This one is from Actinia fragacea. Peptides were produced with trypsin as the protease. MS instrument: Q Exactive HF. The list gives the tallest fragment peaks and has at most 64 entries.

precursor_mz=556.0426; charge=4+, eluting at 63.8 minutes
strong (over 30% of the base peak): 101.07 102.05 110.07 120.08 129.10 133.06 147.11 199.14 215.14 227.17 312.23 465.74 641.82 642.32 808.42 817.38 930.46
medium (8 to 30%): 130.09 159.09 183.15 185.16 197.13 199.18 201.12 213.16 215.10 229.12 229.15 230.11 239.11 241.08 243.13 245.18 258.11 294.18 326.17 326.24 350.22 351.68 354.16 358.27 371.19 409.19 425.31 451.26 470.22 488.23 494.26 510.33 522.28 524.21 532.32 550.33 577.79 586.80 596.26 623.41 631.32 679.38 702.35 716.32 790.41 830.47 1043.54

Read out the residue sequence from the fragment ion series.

For the precursor at m/z 556.0426 in charge state 4+, the neutral mass is 2220.141 Da.

The y ladder begins at 19.018 (water plus a proton) and is read from the C-terminus:
y1 147.11: +128.09 = K
y2 294.18: +147.07 = F
y4 494.26: +200.08 = a gap that fits A + E (order open)
y5 631.32: +137.06 = H
y6 702.35: +71.03 = A
y7 817.38: +115.03 = D
y8 930.46: +113.08 = L/I
y9 1043.54: +113.08 = L/I
End of the y ladder to MH+: 1177.61 = a stretch that the mass alone does not identify

b ladder from the N-terminus, baseline proton = 1.007:
b2 213.16: +212.15 = a gap that fits L/I + V (order open)
b3 350.22: +137.06 = H
b4 451.26: +101.04 = T
b5 550.33: +99.07 = V
b6 679.38: +129.05 = E
b7 808.42: +129.04 = E

From b 808.42, y 1043.54 and the neutral mass: 370.20 = a stretch that the mass alone does not identify

Reading, N- to C-terminus: {212.15}HTVEE{370.20}LLDAH{200.08}FK (unresolved stretches are given as masses). Leu and Ile weigh the same, so both are written L.

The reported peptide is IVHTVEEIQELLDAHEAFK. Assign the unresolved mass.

- IV: calculated 212.152, observed 212.15
- IQE: calculated 370.185, observed 370.20
- EA: calculated 200.080, observed 200.08
Total: 2220.143 Da calculated, 2220.141 Da from the precursor.

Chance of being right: 99%
Assignments: y1 147.11 | y2 294.18 | y4 494.26 | y5 631.32 | y6 702.35 | y6 2+ 351.68 | y7 817.38 | y7 2+ 409.19 | y8 930.46 | y8 2+ 465.74 | y9 1043.54 | y9 2+ 522.28 | y10 2+ 586.80 | b2 213.16 | b3 350.22 | b4 451.26 | b5 550.33 | b6 679.38 | b7 808.42 | y1-H2O 129.10 | y1-NH3 130.09 | y10-H2O 2+ 577.79 | y11-H2O 2+ 641.82 | y11-NH3 2+ 642.32 | b5-H2O 532.32 | b7-H2O 790.41 | a2 185.16 | int(LL-CO) 199.18 | int(TV) 201.12 | int(EI-CO) 215.14 | int(LL) 227.17 | int(VE) 229.12 | int(QE-CO) 230.11 | int(HT) 239.11 | int(EI) 243.13 | int(QE) 258.11 | int(EIQ) 371.19 | imm. Q 101.07 | imm. E 102.05 | imm. H 110.07 | imm. F 120.08